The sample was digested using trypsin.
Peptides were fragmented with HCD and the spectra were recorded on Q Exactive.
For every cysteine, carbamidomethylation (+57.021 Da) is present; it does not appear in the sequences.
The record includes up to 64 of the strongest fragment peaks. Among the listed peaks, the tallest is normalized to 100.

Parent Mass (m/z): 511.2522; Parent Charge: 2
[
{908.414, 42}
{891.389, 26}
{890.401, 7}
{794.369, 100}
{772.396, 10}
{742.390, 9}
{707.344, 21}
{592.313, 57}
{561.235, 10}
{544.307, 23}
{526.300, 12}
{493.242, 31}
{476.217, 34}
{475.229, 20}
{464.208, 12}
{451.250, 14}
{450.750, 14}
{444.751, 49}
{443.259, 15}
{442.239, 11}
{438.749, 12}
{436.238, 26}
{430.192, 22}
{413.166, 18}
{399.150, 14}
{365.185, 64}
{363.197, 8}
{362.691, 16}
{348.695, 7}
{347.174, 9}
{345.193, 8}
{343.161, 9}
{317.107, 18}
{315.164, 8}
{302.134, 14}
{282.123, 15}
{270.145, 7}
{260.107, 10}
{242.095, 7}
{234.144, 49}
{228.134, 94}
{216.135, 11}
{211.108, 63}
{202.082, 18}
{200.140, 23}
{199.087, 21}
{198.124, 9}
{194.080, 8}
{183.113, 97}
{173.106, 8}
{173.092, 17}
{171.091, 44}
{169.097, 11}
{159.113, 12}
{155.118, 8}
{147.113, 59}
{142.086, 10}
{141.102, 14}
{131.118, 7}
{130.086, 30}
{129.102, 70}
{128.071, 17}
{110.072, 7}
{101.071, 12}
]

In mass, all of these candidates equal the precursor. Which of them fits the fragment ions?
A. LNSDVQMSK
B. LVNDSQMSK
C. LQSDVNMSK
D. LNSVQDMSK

Option A, LNSDVQMSK. In terms of matched b and y ions, the counts are 11 for A, 5 for B, 4 for C and 8 for D.

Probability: 99%
What each peak is: [(101.071, "imm Q"), (129.102, "y1-H2O"), (130.086, "y1-NH3"), (147.113, "y1"), (200.140, "a2"), (202.082, "internal NS"), (211.108, "b2-NH3"), (216.135, "y2-H2O"), (228.134, "b2"), (234.144, "y2"), (260.107, "internal QM"), (302.134, "internal SDV"), (315.164, "b3"), (317.107, "internal NSD"), (343.161, "internal DVQ"), (347.174, "y3-H2O"), (365.185, "y3"), (413.166, "b4-NH3"), (430.192, "b4"), (475.229, "y4-H2O"), (476.217, "y4-NH3"), (493.242, "y4"), (592.313, "y5"), (707.344, "y6"), (794.369, "y7"), (890.401, "y8-H2O"), (891.389, "y8-NH3"), (908.414, "y8")]